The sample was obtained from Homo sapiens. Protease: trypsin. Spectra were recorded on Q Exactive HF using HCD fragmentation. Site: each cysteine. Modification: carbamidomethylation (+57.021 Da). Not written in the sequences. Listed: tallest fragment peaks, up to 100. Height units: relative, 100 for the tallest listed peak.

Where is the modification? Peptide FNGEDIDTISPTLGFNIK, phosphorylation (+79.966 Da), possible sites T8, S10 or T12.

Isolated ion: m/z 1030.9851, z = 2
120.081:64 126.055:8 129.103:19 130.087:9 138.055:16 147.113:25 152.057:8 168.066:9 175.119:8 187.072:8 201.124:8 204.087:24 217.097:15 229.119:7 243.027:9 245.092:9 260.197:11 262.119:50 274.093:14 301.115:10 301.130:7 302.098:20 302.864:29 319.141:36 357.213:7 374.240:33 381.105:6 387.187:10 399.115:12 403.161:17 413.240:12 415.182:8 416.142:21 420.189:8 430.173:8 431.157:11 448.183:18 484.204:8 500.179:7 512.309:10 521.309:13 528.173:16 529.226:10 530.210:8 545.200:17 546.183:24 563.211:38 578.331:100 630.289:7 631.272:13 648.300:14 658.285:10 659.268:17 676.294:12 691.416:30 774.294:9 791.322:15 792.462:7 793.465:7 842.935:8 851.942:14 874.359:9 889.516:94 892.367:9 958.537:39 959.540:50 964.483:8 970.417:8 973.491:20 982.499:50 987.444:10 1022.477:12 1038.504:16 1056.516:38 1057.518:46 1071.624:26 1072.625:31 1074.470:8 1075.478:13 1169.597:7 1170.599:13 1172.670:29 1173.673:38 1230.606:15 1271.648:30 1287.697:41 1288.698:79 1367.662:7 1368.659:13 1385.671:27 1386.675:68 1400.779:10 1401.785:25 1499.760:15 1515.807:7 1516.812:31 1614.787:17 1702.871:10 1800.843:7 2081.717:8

S10 is the modified position, so the peptide reads FNGEDIDTIS[Phospho]PTLGFNIK. Agreement with b8 at 892.367, y9 at 1056.516 and y10 at 1169.597 is found for S10 but not for T8. Evidence: y7 at 792.462 and y8 at 889.516. Fits S10. Does not fit T12.

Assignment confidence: 99%
Peak annotations:
y1 147.113
y2 260.197
y3 374.240
y4 521.309
y5 578.331
y6 691.416
y7 792.462
y8 889.516
y9 1056.516
y10 1169.597
y12 1385.671
b2 262.119
b3 319.141
b4 448.183
b5 563.211
b6 676.294
b7 791.322
b8 892.367
y1-H2O 129.103
y1-NH3 130.087
y3-NH3 357.213
y9-H3PO4 958.537
y9-H2O 1038.504
y10-H3PO4 1071.624
y11-H3PO4 1172.670
y12-H3PO4 1287.697
y12-H2O 1367.662
y12-NH3 1368.659
y13-H3PO4 1400.779
y14-H3PO4 1515.807
b2-NH3 245.092
b3-H2O 301.130
b4-H2O 430.173
b4-NH3 431.157
b5-H2O 545.200
b5-NH3 546.183
b6-H2O 658.285
b6-NH3 659.268
b7-NH3 774.294
b8-H2O 874.359
b9-H2O 987.444
b10-H3PO4 1074.470
a4 420.189
a6 648.300
parent-NH3++ 1022.477
internal GE 187.072
internal DI-CO 201.124
internal DI 229.119
internal NGE 301.115
internal GED 302.098
internal GEDI 415.182
internal NGED 416.142
immonium F 120.081
y9 iso1 1057.518
y10-H3PO4 iso1 1072.625
y11-H3PO4 iso1 1173.673